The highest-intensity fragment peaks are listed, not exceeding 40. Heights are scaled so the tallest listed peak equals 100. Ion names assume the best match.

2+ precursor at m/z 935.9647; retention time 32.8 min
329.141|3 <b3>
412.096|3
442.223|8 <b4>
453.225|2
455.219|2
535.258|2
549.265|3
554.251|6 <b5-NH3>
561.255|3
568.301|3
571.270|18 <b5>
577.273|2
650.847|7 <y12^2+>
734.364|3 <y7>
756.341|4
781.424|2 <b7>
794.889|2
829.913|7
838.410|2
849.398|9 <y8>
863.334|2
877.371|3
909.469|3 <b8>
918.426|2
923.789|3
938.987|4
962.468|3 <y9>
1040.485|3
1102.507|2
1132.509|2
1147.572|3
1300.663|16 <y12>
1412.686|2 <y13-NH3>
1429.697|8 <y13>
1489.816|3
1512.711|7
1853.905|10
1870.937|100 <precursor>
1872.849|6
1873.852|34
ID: NVDIEPLQIDSGDLNTK 0.90
Mods: none
Formula: C79H131N21O31
Error: -9.2 ppm
Explained intensity: 61%
Bond coverage: 7 of 16
Source protein: AAA+ ATPase domain-containing protein (PDIGIT_LOCUS14891, A0A9W4XX01)
Location: 185-201
Precursor neutral mass: 1869.915 Da
Specificity: one end was not made by the enzyme

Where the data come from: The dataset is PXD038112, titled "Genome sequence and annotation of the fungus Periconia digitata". This sample is of Periconia digitata origin. Digestion protease: trypsin. The instrument was timsTOF Pro.